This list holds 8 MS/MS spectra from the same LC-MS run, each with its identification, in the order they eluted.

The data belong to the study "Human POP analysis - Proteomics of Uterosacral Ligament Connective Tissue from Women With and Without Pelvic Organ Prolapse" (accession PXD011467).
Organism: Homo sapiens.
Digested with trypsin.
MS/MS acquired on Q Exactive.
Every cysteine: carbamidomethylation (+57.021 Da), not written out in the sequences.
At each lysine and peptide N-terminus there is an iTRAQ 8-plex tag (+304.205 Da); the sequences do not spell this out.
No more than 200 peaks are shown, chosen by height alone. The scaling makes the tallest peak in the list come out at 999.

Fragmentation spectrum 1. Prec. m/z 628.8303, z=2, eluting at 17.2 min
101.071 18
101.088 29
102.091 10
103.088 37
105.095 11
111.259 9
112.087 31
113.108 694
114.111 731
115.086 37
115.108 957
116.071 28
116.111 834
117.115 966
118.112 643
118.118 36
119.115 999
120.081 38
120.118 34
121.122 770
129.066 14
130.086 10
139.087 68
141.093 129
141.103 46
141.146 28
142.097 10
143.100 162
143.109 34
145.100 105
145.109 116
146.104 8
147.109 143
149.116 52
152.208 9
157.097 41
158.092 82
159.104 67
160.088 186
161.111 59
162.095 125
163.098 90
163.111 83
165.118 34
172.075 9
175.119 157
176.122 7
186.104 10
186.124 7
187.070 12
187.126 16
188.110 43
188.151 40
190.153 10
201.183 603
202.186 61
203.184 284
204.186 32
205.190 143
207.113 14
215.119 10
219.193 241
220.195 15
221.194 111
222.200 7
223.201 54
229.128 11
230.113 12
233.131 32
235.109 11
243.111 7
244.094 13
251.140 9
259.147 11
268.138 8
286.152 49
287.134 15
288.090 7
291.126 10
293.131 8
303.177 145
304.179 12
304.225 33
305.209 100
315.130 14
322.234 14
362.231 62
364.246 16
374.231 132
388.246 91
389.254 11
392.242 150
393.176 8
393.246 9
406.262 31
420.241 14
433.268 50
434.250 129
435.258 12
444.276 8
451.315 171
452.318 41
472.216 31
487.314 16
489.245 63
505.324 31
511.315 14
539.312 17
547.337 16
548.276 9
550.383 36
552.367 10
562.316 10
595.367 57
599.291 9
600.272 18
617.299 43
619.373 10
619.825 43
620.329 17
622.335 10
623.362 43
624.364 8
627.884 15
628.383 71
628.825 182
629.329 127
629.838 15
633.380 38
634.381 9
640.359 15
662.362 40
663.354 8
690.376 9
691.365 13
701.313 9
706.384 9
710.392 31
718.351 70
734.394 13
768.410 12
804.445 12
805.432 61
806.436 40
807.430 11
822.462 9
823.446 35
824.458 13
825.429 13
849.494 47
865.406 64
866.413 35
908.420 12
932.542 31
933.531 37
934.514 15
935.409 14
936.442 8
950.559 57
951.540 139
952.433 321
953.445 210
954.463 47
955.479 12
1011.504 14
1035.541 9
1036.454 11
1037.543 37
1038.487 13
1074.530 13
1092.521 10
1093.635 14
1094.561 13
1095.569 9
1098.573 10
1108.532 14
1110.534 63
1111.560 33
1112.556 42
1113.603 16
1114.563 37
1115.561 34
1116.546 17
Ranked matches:
1. SFTQGEGAR: 0.99
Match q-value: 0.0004
Protein match: Matrilin-2 (MATN2, O00339)
Observed mass: 1255.646 Da
Residues the ladder does not order: G5-E6
Annotation:
immonium Q 101.071
immonium R-17 112.087
reporter ion 113.108
reporter ion 114.111
reporter ion 115.108
reporter ion 116.111
reporter ion 117.115
reporter ion 118.112
reporter ion 118.118
reporter ion 119.115
reporter ion 120.118
reporter ion 121.122
y1-17 158.092
y1 175.119
y1 13C 176.122
y2-17 229.128
y3-17 286.152
y3 303.177
y3 13C 304.179
a1 364.246
b1 392.242
b1 13C 393.246
y5-17 472.216
y5 489.245
a2 511.315
b2 539.312
y6-18 599.291
y6-17 600.272
y6 617.299
p-18^2 619.825
p-18^2 13C 620.329
p^2 628.825
p^2 13C 629.329
b3 640.359
y7-17 701.313
y7 718.351
b4 768.410
y8 865.406
y8 13C 866.413
b7 1011.504

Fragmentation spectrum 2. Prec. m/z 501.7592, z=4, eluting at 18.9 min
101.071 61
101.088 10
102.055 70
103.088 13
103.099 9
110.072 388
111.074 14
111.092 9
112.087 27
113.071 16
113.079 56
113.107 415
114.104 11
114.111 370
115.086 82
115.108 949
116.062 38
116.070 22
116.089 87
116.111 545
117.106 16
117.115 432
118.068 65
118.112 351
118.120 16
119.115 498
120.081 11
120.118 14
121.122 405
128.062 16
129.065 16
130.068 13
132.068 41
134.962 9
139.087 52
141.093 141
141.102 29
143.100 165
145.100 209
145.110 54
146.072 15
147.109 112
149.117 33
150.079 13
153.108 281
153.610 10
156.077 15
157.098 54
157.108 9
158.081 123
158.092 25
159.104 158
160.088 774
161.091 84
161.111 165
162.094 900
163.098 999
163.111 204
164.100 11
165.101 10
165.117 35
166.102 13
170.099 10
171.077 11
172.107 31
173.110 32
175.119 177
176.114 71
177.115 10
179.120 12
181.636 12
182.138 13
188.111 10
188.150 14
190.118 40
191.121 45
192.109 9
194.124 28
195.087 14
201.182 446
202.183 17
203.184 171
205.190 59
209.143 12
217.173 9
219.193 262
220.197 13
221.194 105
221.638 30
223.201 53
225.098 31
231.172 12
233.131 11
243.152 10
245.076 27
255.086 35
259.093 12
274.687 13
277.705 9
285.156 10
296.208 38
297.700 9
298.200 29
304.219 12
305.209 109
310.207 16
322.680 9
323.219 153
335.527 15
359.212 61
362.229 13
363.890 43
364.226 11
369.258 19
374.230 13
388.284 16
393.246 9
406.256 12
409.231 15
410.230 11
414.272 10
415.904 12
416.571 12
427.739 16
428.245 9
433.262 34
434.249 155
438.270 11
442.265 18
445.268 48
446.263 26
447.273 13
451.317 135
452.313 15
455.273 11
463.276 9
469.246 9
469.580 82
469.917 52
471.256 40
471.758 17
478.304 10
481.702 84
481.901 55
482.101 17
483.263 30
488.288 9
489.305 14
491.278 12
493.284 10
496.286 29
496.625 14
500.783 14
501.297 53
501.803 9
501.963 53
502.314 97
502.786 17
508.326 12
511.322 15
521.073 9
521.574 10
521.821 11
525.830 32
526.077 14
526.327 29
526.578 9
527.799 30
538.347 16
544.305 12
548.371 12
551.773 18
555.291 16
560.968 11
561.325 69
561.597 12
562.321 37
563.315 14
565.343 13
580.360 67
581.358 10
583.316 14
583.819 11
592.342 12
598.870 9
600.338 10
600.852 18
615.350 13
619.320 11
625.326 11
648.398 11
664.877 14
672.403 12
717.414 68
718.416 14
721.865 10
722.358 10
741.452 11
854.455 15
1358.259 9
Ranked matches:
1. EQGSDEISHHEK: 0.90
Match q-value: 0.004
Protein match: Caldesmon (CALD1, Q05682)
Observed mass: 2003.008 Da
Residues the ladder does not order: G3-E6
Annotation:
immonium Q 101.071
immonium E 102.055
immonium H 110.072
immonium H 13C 111.074
reporter ion 113.107
reporter ion 114.104
reporter ion 114.111
reporter ion 115.108
reporter ion 116.111
reporter ion 117.106
reporter ion 117.115
reporter ion 118.112
reporter ion 118.120
reporter ion 119.115
reporter ion 120.118
reporter ion 121.122
cleaved tag 305.209
y3^2 359.212
a1 406.256
y4^2 427.739
y4^2 13C 428.245
b1 434.249
y1 451.317
y5^2 471.256
y5^2 13C 471.758
y6^2 527.799
b2-18 544.305
b2 562.321
y2 580.360
y2 13C 581.358
y7-18^2 583.316
y7-18^2 13C 583.819
y3 717.414
y3 13C 718.416
y10^2 721.865

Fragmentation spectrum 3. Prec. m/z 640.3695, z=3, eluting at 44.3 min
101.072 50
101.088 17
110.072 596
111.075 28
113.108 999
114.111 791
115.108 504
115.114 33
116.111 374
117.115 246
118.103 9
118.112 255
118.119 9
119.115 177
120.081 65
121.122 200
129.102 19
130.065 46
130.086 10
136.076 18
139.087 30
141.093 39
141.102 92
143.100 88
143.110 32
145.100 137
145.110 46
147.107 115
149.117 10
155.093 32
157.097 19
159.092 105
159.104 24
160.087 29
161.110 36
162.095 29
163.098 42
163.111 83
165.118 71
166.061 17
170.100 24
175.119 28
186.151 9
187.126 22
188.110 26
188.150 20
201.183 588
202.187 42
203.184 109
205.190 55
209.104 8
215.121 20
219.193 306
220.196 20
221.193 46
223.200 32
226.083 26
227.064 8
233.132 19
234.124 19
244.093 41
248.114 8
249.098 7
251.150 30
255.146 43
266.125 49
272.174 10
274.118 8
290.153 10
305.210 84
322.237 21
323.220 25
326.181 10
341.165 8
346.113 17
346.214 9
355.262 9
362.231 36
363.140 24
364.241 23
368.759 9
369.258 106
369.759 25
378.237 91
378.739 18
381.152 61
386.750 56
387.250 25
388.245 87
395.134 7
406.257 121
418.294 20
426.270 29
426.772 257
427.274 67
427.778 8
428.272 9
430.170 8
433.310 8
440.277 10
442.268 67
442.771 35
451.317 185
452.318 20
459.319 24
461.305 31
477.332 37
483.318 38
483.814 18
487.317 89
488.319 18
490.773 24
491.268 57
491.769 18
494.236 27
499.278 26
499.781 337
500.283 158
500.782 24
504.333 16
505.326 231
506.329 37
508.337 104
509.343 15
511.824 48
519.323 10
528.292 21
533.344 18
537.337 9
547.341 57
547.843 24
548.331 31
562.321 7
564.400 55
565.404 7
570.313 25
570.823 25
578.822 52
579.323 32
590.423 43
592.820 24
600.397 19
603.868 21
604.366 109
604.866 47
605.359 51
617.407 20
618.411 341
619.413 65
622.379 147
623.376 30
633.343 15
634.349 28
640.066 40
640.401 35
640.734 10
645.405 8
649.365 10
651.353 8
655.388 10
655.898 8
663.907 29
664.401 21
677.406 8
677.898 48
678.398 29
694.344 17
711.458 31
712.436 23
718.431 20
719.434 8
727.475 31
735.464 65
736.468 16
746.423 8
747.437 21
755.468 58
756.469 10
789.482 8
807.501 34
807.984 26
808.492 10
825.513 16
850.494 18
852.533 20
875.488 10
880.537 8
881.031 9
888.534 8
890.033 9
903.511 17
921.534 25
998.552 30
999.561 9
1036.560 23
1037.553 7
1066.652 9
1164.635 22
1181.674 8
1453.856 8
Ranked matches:
1. TVLHQDWLNGK: 0.99
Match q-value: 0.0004
Observed mass: 1918.087 Da
Residues the ladder does not order: none
Annotation:
immonium Q 101.072
immonium H 110.072
immonium H 13C 111.075
reporter ion 113.108
reporter ion 114.111
reporter ion 115.108
reporter ion 115.114
reporter ion 116.111
reporter ion 117.115
reporter ion 118.103
reporter ion 118.112
reporter ion 118.119
reporter ion 119.115
reporter ion 121.122
immonium W 159.092
int(QD) 244.093
int(LH) 251.150
int(HQ) 266.125
cleaved tag 305.210
b4^2 378.237
b4^2 13C 378.739
int(HQD) 381.152
b1 406.257
int(QDW) 430.170
b5^2 442.268
b5^2 13C 442.771
y1 451.317
y1 13C 452.318
a2 477.332
b2-18 487.317
b2-18 13C 488.319
b6-18^2 490.773
b6-17^2 491.268
b6-17^2 13C 491.769
int(LHQD) 494.236
b6^2 499.781
b6^2 13C 500.283
b6^2 13C2 500.782
b2 505.326
b2 13C 506.329
y2 508.337
y2 13C 509.343
a3 590.423
b7^2 592.820
b3-18 600.397
y3-18 604.366
y3-17 605.359
b3 618.411
b3 13C 619.413
y3 622.379
y3 13C 623.376
b8^2 649.365
y8^2 651.353
y4-17 718.431
y4-17 13C 719.434
a4 727.475
y4 735.464
y4 13C 736.468
b4 755.468
b4 13C 756.469
y5 921.534
b6 998.552
b6 13C 999.561
y6 1036.560
y7 1164.635

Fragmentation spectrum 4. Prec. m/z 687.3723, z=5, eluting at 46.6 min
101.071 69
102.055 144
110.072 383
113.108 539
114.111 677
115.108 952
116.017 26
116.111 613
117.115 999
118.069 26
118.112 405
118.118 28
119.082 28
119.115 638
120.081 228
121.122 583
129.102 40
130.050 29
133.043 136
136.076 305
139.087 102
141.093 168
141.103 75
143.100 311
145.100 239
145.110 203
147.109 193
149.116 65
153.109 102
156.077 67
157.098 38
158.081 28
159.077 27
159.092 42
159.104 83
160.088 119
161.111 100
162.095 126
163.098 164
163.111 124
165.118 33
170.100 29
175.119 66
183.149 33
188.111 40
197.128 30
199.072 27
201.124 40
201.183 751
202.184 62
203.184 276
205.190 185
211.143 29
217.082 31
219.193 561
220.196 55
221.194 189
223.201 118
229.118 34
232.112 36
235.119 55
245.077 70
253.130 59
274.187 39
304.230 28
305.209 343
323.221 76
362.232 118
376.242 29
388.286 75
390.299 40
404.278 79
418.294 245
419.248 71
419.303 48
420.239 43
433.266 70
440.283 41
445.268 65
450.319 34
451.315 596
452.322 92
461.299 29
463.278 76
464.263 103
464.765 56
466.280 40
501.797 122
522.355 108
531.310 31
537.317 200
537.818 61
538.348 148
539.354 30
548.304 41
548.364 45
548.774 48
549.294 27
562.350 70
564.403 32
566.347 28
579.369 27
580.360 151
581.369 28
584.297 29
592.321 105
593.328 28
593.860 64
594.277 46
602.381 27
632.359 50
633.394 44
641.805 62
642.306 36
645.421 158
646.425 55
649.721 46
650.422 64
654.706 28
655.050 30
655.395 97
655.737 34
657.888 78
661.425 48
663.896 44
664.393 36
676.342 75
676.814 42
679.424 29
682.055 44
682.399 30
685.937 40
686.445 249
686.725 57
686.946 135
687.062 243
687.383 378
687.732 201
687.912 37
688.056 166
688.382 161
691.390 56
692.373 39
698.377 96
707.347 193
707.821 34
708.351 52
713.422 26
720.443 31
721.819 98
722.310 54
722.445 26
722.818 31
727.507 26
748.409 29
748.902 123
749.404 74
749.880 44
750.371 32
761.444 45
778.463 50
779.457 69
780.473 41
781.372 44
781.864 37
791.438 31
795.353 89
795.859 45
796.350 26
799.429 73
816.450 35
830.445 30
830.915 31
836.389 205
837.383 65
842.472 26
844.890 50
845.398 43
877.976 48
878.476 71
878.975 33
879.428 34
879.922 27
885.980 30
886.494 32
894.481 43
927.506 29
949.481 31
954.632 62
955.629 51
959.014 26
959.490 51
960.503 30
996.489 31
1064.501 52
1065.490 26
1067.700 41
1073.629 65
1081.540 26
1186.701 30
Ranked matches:
1. GTEDELDKYSEDLKDAQEK via the M+3 peak: 0.99
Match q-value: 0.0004
Protein match: Isoform 2 of Tropomyosin alpha-4 chain (TPM4, P67936-2)
Observed mass: 3431.825 Da (M+3 peak)
Residues the ladder does not order: E11-L13, A16-Q17
Annotation:
immonium Q 101.071
immonium E 102.055
reporter ion 113.108
reporter ion 114.111
reporter ion 115.108
reporter ion 116.111
reporter ion 117.115
reporter ion 118.112
reporter ion 118.118
reporter ion 119.115
reporter ion 121.122
immonium Y 136.076
cleaved tag 305.209
b1 362.232
b2-18 445.268
y1 451.315
y1 13C 452.322
b2 463.278
y2-18 562.350
y2 580.360
b3 592.321
b3 13C 593.328
y6^2 663.896
y6^2 13C 664.393
y3-17 691.390
b4 707.347
b4 13C 708.351
b8^2 748.902
b8^2 13C 749.404
y4-18 761.444
y4 779.457
b5 836.389
y9^2 842.472
y10^2 885.980
y5 894.481
b6 949.481
b7 1064.501

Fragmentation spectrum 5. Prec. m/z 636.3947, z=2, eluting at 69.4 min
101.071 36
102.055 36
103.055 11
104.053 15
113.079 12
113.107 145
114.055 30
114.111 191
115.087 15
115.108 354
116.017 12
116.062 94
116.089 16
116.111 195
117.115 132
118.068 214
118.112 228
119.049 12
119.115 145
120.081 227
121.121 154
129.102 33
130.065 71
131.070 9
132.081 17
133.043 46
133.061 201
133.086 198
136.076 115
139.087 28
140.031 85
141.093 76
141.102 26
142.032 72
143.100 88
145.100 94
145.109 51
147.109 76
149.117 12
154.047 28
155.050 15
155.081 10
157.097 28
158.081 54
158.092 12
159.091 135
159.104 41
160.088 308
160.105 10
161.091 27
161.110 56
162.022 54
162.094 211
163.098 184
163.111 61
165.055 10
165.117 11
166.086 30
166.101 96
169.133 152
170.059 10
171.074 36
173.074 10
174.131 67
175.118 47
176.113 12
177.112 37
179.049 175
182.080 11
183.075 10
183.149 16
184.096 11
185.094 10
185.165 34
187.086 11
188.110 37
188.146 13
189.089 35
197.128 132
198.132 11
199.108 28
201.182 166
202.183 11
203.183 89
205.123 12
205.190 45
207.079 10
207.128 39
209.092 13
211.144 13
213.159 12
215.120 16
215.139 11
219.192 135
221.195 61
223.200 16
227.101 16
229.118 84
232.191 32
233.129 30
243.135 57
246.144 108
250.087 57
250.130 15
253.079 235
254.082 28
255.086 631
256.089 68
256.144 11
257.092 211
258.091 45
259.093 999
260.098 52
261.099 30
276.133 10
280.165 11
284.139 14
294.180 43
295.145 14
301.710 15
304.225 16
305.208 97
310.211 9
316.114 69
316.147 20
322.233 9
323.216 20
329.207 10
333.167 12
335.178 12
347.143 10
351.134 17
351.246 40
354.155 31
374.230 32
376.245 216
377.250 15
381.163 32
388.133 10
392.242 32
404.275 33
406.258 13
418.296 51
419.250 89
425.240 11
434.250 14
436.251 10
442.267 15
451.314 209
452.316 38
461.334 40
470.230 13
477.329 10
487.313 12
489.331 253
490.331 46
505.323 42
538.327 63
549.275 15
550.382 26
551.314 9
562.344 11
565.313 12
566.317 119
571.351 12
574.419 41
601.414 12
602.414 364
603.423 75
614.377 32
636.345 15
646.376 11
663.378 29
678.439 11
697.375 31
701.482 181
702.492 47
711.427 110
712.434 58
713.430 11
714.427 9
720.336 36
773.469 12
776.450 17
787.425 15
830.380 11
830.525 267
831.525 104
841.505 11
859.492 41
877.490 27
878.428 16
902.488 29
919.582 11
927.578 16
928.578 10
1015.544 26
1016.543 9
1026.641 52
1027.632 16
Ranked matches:
1. ALLVEPVIN: 0.99
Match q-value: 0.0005
Protein match: Protein-glutamine gamma-glutamyltransferase 2 (TGM2, P21980)
Observed mass: 1270.775 Da
Residues the ladder does not order: none
Annotation:
immonium E 102.055
reporter ion 113.107
reporter ion 114.111
reporter ion 115.108
reporter ion 116.111
reporter ion 117.115
reporter ion 118.112
reporter ion 119.115
reporter ion 121.121
y1 133.061
y2-17 229.118
y2 246.144
cleaved tag 305.208
b1 376.245
b1 13C 377.250
y4-17 425.240
y4 442.267
a2 461.334
b2 489.331
b2 13C 490.331
a3 574.419
b3 602.414
b4 701.482
b5 830.525
b5 13C 831.525
b6 927.578
b6 13C 928.578
b7 1026.641

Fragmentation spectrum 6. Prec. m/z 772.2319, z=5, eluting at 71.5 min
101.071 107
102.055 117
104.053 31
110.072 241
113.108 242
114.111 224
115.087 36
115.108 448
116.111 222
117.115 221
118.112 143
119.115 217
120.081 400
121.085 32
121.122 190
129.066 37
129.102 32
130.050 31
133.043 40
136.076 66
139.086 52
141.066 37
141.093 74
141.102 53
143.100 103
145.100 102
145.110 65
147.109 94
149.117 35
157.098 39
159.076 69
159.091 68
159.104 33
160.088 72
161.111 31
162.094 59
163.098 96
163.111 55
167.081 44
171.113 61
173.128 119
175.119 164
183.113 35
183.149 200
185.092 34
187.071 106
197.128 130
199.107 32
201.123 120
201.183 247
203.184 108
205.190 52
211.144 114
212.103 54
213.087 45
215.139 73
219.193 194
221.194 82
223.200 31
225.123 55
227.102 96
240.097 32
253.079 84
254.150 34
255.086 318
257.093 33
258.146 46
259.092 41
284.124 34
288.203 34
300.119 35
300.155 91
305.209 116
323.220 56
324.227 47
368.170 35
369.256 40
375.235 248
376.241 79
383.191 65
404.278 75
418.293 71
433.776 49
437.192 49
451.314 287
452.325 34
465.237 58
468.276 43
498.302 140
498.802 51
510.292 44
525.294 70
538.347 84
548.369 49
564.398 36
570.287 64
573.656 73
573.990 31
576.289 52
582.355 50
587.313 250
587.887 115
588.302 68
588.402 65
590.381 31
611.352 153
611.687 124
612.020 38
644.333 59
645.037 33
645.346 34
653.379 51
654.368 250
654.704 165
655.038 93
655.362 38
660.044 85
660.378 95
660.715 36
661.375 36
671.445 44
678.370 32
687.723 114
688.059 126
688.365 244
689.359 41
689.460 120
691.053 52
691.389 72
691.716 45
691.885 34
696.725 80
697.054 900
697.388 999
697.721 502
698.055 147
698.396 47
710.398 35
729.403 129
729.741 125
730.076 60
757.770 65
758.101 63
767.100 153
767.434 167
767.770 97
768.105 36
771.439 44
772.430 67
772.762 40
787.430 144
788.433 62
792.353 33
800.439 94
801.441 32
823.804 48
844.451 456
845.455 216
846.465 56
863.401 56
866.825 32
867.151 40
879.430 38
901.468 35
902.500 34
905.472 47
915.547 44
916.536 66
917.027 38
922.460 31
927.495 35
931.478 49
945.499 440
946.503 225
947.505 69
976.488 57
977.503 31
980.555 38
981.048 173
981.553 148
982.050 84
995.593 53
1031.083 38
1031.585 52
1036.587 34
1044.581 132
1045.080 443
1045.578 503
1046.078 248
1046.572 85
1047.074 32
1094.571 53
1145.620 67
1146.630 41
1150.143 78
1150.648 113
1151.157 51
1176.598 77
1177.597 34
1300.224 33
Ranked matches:
1. KEEPPRPEFLEQPLLGELTVTGVTPDSLR via the M+1 peak: 0.99
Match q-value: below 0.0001
Protein match: Tenascin-X (TNXB, P22105)
Observed mass: 3856.123 Da (M+1 peak)
Residues the ladder does not order: P4-F9, L15-G16, P25-D26
Annotation:
immonium Q 101.071
immonium E 102.055
reporter ion 113.108
reporter ion 114.111
reporter ion 115.108
reporter ion 116.111
reporter ion 117.115
reporter ion 118.112
reporter ion 119.115
reporter ion 121.122
int(GV-28) 129.102
int(TG-18) 141.066
int(GV) 157.098
int(TG) 159.076
int(LG) 171.113
int(TV-28) 173.128
y1 175.119
int(TV-18) 183.113
int(PL-28) 183.149
int(PD-28) 185.092
int(GE) 187.071
int(LT-18) 197.128
int(TP) 199.107
int(TV) 201.123
int(PL) 211.144
int(PD) 213.087
int(LT) 215.139
int(EP) 227.102
int(VTG) 258.146
int(EE) 259.092
y2 288.203
int(PDS) 300.119
int(LGE) 300.155
int(PLL) 324.227
b1^2 369.256
y3 375.235
y3 13C 376.241
b2^2 433.776
b3^2 498.302
b3^2 13C 498.802
int(PLLGE) 510.292
y5-17 570.287
b9^3 573.656
b9^3 13C 573.990
y5 587.313
b10^3 611.352
b10^3 13C 611.687
b10^3 13C2 612.020
b11^3 654.368
b11^3 13C 654.704
b11^3 13C2 655.038
y6 688.365
b12^3 697.054
b12^3 13C 697.388
b12^3 13C2 697.721
b12^3 13C3 698.055
b13^3 729.403
b13^3 13C 729.741
b13^3 13C2 730.076
b14^3 767.100
b14^3 13C 767.434
b14^3 13C2 767.770
b14^3 13C3 768.105
y7 787.430
y7 13C 788.433
b16^3 823.804
y8 844.451
y8 13C 845.455
y8 13C2 846.465
b17^3 866.825
b17^3 13C 867.151
b10^2 916.536
y9-18 927.495
y9 945.499
y9 13C 946.503
y9 13C2 947.505
b11^2 981.048
b11^2 13C 981.553
b11^2 13C2 982.050
b3 995.593
y10 1044.581
b12^2 1045.080
b12^2 13C 1045.578
b12^2 13C2 1046.078
b12^2 13C3 1046.572
y11 1145.620
y11 13C 1146.630
b14^2 1150.143
b14^2 13C 1150.648
b14^2 13C2 1151.157

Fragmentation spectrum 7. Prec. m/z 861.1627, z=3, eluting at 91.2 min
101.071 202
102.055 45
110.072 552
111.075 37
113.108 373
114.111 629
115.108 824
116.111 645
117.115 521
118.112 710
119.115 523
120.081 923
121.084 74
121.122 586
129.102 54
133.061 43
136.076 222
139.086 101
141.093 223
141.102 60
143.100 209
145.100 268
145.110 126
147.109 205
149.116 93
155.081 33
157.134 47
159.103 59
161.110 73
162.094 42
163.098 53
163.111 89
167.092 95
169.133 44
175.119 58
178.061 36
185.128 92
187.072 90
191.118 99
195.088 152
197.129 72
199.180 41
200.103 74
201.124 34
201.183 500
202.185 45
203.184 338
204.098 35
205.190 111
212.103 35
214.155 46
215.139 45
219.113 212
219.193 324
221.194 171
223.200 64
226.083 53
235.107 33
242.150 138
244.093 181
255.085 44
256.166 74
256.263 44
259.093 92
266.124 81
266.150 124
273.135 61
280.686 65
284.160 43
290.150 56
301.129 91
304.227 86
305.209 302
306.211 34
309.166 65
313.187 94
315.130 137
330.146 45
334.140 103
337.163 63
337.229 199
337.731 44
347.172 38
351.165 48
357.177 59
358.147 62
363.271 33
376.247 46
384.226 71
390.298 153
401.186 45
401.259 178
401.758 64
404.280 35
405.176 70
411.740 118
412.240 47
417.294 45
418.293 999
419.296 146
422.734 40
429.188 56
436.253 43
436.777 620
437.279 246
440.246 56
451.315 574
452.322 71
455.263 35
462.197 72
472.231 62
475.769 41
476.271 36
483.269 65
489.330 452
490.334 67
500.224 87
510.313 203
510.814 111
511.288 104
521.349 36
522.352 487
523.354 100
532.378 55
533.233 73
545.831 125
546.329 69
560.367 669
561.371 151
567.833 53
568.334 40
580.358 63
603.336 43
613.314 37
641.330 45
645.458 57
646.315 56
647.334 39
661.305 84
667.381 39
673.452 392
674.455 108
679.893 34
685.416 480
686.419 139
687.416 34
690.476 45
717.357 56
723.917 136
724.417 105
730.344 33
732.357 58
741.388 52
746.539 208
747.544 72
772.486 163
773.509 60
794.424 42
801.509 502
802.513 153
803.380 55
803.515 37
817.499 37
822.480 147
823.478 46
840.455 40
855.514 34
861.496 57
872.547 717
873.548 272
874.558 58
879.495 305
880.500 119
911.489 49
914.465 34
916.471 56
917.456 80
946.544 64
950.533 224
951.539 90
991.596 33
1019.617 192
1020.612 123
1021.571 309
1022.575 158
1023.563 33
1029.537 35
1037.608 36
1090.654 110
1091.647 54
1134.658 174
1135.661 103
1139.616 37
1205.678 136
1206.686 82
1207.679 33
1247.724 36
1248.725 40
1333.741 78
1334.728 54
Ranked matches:
1. IAALQAFADQLIAAGHYAK via the M+1 peak: 0.99
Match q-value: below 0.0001
Protein match: Spectrin alpha chain, non-erythrocytic 1 (SPTAN1, Q13813)
Observed mass: 2580.466 Da (M+1 peak)
Residues the ladder does not order: none
Annotation:
immonium Q 101.071
immonium H 110.072
immonium H 13C 111.075
reporter ion 113.108
reporter ion 114.111
reporter ion 115.108
reporter ion 116.111
reporter ion 117.115
reporter ion 118.112
reporter ion 119.115
reporter ion 121.122
immonium Y 136.076
int(AL-28) 157.134
int(GH-28) 167.092
int(AL) 185.128
int(AD) 187.072
int(AF-28) 191.118
int(GH) 195.088
int(QA) 200.103
int(LQ-28) 214.155
int(AF) 219.113
int(YA) 235.107
int(LQ) 242.150
int(DQ) 244.093
int(AAL) 256.166
int(AGH) 266.124
int(HY-28) 273.135
int(AFA) 290.150
int(HY) 301.129
cleaved tag 305.209
cleaved tag 13C 306.211
int(ALQ) 313.187
int(ADQ) 315.130
int(FAD) 334.140
int(AAGH) 337.163
int(QAF) 347.172
int(DQL) 357.177
int(GHY) 358.147
int(AALQ) 384.226
a1 390.298
int(AFAD) 405.176
y4^2 411.740
y4^2 13C 412.240
b1 418.293
b1 13C 419.296
int(AGHY) 429.188
y5^2 440.246
y1 451.315
y1 13C 452.322
int(FADQ) 462.197
y6^2 475.769
y6^2 13C 476.271
b2 489.330
b2 13C 490.334
y7^2 511.288
y2 522.352
y2 13C 523.354
a3 532.378
b3 560.367
b3 13C 561.371
y8^2 567.833
y8^2 13C 568.334
a4 645.458
b4 673.452
b4 13C 674.455
y10-17^2 679.893
y3 685.416
y3 13C 686.419
y3 13C2 687.416
b5 801.509
b5 13C 802.513
b5 13C2 803.515
y4 822.480
y4 13C 823.478
b6-17 855.514
b6 872.547
b6 13C 873.548
b6 13C2 874.558
y5 879.495
y5 13C 880.500
y6 950.533
y6 13C 951.539
b7 1019.617
b7 13C 1020.612
y7 1021.571
y7 13C 1022.575
b8 1090.654
y8 1134.658
y8 13C 1135.661
b9 1205.678
b9 13C 1206.686
b9 13C2 1207.679
y9 1247.724
y9 13C 1248.725
b10 1333.741

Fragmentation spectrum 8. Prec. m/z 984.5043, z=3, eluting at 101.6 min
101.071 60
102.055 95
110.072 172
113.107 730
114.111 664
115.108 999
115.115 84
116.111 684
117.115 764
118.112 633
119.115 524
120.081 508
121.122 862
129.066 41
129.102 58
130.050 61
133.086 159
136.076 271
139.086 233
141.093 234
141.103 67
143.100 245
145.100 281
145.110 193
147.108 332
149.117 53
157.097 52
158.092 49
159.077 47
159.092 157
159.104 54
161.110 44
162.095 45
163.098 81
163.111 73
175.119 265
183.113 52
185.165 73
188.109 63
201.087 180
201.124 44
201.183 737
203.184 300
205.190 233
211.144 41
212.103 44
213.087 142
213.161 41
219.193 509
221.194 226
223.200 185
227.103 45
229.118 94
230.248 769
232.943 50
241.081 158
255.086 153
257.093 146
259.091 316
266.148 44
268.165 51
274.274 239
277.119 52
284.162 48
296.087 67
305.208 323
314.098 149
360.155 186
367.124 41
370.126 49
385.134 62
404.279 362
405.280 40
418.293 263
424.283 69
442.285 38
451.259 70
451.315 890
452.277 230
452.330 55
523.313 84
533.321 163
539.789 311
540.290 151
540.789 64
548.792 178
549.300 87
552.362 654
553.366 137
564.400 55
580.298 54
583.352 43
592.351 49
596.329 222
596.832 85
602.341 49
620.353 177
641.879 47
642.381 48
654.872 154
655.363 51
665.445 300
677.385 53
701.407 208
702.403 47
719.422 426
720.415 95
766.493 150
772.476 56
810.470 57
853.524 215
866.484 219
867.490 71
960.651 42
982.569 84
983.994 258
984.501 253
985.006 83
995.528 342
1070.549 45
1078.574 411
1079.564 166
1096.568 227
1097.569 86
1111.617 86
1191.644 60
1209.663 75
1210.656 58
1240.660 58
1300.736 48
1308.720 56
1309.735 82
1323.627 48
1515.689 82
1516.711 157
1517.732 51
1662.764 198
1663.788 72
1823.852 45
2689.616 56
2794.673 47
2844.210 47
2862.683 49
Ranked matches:
1. VESVFETLVEDSAEEESTLTK via the M+1 peak: 0.99
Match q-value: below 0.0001
Protein match: Hypoxia up-regulated protein 1 (HYOU1, Q9Y4L1)
Observed mass: 2950.491 Da (M+1 peak)
Residues the ladder does not order: E10-A13
Annotation:
immonium E 102.055
reporter ion 113.107
reporter ion 114.111
reporter ion 115.108
reporter ion 115.115
reporter ion 116.111
reporter ion 117.115
reporter ion 118.112
reporter ion 119.115
reporter ion 121.122
cleaved tag 305.208
b1 404.279
b1 13C 405.280
y1 451.315
b2 533.321
y2 552.362
y2 13C 553.366
a3 592.351
b3-18 602.341
b3 620.353
y3 665.445
b4-18 701.407
b4 719.422
y4 766.493
y5 853.524
b5 866.484
b5 13C 867.490
y6 982.569
b6 995.528
b7-18 1078.574
b7 1096.568
b7 13C 1097.569
y7 1111.617
b8-18 1191.644
b8 1209.663
y8 1240.660
b9 1308.720
b9 13C 1309.735